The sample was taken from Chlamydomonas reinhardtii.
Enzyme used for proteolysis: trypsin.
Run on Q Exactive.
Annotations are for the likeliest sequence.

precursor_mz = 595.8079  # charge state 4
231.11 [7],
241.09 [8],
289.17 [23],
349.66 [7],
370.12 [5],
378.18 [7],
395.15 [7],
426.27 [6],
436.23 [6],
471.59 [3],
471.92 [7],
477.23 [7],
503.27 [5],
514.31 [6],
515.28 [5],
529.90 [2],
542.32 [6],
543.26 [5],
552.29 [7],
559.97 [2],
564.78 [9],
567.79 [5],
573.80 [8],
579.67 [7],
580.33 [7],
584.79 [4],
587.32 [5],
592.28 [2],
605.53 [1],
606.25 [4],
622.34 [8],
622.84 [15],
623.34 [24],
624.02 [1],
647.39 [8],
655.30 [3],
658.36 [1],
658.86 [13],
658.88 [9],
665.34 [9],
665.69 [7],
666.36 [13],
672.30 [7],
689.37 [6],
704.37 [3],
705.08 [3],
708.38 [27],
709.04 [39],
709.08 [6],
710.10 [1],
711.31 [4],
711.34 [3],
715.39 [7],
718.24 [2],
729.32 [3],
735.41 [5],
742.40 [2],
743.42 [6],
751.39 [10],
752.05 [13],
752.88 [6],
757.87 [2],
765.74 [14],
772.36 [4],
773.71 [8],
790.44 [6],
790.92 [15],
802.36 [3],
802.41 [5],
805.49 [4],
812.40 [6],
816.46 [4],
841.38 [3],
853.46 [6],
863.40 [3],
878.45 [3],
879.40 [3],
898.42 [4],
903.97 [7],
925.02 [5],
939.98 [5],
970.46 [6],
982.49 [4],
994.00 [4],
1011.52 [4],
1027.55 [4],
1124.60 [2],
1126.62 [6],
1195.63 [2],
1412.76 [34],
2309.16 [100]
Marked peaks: y2 at 289.17, y14 3+ at 471.59, EEQR internal at 543.26, y17 3+ at 579.67, y18 3+ at 622.34, y12 2+ at 622.84, y13 2+ at 658.36, y19 3+ at 665.34, y20 3+ at 708.38, y15 2+ at 742.40, y21 3+ at 751.39, y16 2+ at 790.92, y7 at 816.46, b8-H2O at 879.40, y14 at 1412.76, y22 at 2309.16
Sequence: AGEEEQRPAPAGGRGTLTVVDNR [almost certain, 99%]
Molecular formula: C97H162N34O36
Error: +5.6 ppm
Matched intensity: 37%
Bond coverage: 13 of 22
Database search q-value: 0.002
Protein match: Citrate synthase (CHLRE_03g149100v5, A0A2K3DVJ7)
Taxon: Chlamydomonas reinhardtii
Observed mass: 2379.202 Da
Residues whose order the peaks leave open: G12-T16, L17-D21, N22-R23